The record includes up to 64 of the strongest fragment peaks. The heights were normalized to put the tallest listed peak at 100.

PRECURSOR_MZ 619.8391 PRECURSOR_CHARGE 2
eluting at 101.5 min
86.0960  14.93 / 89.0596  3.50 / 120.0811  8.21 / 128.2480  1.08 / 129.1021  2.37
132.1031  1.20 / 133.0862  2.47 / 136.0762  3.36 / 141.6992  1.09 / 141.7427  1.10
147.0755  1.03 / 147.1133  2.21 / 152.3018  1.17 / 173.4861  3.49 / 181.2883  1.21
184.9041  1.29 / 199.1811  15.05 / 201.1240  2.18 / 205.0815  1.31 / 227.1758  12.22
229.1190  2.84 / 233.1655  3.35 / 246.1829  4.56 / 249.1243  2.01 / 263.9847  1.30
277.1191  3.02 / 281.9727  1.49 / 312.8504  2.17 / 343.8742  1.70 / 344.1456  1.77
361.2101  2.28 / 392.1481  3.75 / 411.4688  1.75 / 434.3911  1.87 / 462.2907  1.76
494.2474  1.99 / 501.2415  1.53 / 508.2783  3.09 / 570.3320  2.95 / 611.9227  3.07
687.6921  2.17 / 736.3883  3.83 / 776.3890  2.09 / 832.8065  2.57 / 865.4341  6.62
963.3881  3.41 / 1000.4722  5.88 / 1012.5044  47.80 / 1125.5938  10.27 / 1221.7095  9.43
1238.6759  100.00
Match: ILFEDIFDVK [very strong, 99%]
Elemental formula: C60H91N11O17 | Error: +3.4 ppm | Matched intensity: 77% | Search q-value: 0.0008 | From protein: DNA-directed RNA polymerases I, II, and III subunit RPABC3 (POLR2H, P52434) | Location: 4-13 | Protein's organism: Homo sapiens | Neutral mass: 1237.664 Da | Order not fixed by the main ion series: D5-I6
Fragment annotation: 86.0960 is Imm-L/I | 120.0811 is Imm-F | 129.1021 is y1-H2O+ | 147.1133 is y1+ | 199.1811 is a2+ | 201.1240 is internal DI-CO | 227.1758 is b2+ | 229.1190 is internal DI | 246.1829 is y2+ | 249.1243 is internal FE-CO | 277.1191 is internal FE | 361.2101 is y3+ | 392.1481 is internal FED | 508.2783 is y4+ | 736.3883 is y6+ | 865.4341 is y7+ | 1012.5044 is y8+ | 1125.5938 is y9+ | 1238.6759 is prec+

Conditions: The biological material was derived from Homo sapiens. Conditions of this sample: run type: fraction series; strain: SK-N-MC expressing HLA-A*02:01; material: cells; health: Ewing sarcoma; treatment: untreated; extract: HLA class I peptides (bb7.2 immunoprecipitation); fraction: 6. Peptides analyzed as is, no protease digest. Which instrument? Orbitrap Fusion.